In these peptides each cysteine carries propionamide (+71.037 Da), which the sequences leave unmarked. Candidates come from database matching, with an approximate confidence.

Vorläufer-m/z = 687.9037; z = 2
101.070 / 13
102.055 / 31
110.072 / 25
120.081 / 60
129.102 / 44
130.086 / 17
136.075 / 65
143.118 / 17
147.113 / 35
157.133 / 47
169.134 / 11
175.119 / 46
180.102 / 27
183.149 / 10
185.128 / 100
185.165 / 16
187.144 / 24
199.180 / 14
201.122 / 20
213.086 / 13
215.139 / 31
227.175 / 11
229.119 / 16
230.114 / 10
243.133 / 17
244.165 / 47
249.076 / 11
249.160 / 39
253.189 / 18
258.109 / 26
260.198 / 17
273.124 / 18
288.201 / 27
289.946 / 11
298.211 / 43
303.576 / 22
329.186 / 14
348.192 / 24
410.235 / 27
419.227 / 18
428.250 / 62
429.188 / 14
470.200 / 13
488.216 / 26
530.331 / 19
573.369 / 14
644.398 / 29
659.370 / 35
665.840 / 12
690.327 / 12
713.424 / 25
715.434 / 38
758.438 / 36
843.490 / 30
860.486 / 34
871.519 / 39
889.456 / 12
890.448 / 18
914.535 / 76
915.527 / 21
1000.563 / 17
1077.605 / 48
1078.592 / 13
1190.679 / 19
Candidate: LALYAQAAEALLK (firm, 99%)
Precursor error: +0.7 ppm | Cleavages seen: 9 of 12 | Protein match: Nondiscriminating glutamyl-tRNA synthetase EARS2, mitochondrial (EARS2, G3N260) | Organism: Bos taurus | Order taken from the database: L1-A2, E9-L11
Peak labels: [(101.070, "immonium Q"), (102.055, "immonium E"), (129.102, "y(1)-H2O"), (130.086, "y(1)-NH3"), (136.075, "immonium Y"), (147.113, "y(1)"), (157.133, "a(2)"), (185.128, "b(2)"), (260.198, "y(2)"), (298.211, "b(3)"), (348.192, "int(ALY)"), (419.227, "int(ALYA)"), (573.369, "y(5)"), (644.398, "y(6)"), (715.434, "y(7)"), (843.490, "y(8)"), (914.535, "y(9)"), (1077.605, "y(10)"), (1190.679, "y(11)")]
Likely also present: ADAVQDSEM(+15.99)VELVELEIR/3 at m/z 688.00, with y(1) 175.119, b(3) 258.109, y(2) 288.201, y(4) 530.331, y(5) 659.370, y(6) 758.438, y(8) 1000.563

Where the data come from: The sample was sourced from Bos taurus. Digestion of the proteins employed trypsin. Spectra from Q Exactive HF.